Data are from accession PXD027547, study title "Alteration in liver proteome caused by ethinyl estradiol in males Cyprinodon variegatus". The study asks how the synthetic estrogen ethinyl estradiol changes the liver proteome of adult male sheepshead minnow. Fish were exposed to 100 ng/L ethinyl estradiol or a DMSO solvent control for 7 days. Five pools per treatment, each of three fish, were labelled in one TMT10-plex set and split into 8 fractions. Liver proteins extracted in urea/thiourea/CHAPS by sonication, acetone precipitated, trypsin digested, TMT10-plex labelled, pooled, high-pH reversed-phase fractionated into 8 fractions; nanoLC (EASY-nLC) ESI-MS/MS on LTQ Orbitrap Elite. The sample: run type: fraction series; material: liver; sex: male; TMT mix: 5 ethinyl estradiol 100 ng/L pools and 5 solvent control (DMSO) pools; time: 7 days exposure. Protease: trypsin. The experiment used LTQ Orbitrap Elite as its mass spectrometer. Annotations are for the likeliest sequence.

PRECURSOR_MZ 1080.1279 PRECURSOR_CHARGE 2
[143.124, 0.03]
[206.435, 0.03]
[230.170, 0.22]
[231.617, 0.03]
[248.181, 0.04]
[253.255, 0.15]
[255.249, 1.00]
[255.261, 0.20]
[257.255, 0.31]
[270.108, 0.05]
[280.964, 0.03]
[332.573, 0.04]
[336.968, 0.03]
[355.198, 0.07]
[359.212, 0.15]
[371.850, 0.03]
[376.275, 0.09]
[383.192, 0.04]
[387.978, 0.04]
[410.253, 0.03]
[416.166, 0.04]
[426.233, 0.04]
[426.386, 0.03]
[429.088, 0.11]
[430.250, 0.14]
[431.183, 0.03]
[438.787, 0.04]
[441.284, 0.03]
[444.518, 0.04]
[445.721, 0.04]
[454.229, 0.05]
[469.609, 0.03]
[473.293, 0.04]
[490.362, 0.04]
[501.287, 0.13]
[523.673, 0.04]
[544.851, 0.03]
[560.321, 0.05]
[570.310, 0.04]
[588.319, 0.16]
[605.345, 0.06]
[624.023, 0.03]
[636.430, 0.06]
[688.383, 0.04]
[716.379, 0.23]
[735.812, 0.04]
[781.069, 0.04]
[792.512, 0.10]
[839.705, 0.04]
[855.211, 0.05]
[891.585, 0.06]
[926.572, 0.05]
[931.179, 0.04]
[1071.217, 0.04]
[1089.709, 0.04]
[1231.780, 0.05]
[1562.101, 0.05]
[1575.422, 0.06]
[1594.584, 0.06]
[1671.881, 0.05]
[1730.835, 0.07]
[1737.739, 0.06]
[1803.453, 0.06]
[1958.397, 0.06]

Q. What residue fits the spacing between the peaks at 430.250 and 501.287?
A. Gap of 71.037 observed, consistent with residue mass 71.037 for alanine (A).

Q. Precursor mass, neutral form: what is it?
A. Computed: 2158.241 Da. Method: (m/z − 1.00728) × 2.

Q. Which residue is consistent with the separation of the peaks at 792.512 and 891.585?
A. That is a gap of 99.073, so it matches valine (V) (residue mass 99.068).

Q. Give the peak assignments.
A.
y1: 376.275
y3: 636.430
y5: 792.512
y6: 891.585
b1: 359.212
b2: 430.250
b3: 501.287
b4: 588.319
b5: 716.379
b4-H2O: 570.310
a3: 473.293
a4: 560.321
a5: 688.383
internal PDG: 270.108
internal PDGL: 383.192
internal PDGLA: 454.229
intact tag: 230.170

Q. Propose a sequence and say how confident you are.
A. (tmt)-EAASQPDGLAVVGVFLK(tmt) (99%)

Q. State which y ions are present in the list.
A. y1, y3, y5 and y6.